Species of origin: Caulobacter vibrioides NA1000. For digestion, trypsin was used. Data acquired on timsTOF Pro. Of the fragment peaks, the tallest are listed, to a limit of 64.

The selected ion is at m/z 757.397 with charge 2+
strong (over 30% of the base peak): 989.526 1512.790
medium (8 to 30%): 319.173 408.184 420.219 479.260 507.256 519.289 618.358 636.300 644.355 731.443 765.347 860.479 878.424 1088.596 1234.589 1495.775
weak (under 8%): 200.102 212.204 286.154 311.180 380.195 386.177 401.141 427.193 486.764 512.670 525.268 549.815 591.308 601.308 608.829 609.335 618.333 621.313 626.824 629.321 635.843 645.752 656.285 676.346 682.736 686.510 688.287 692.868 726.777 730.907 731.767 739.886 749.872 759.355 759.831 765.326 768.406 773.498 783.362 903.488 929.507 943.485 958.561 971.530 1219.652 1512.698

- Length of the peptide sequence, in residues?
  A total of 14 residues.

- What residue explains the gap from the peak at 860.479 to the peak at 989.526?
  gap=129.047; residue=glutamate (E); residue mass=129.043

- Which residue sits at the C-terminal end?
  Arginine (R).

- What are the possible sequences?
  EPAQVEEIVVTGSR (prob. 99%)

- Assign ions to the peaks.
  - AQ internal, 200.102
- y3, 319.173
- b4-H2O, 408.184
- y4, 420.219
- b5-H2O, 507.256
- y5, 519.289
- b5, 525.268
- y11^2, 608.829
- y6, 618.358
- y12-NH3^2, 635.843
- b6-H2O, 636.300
- y12^2, 644.355
- y13^2, 692.868
- y7, 731.443
- b7-H2O, 765.347
- b7, 783.362
- y8, 860.479
- b8-H2O, 878.424
- y9, 989.526
- y10, 1088.596

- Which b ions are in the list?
  b5 and b7.

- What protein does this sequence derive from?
  TonB-dependent receptor (CCNA_02910, A0A0H3CBS1), residues 34 to 47.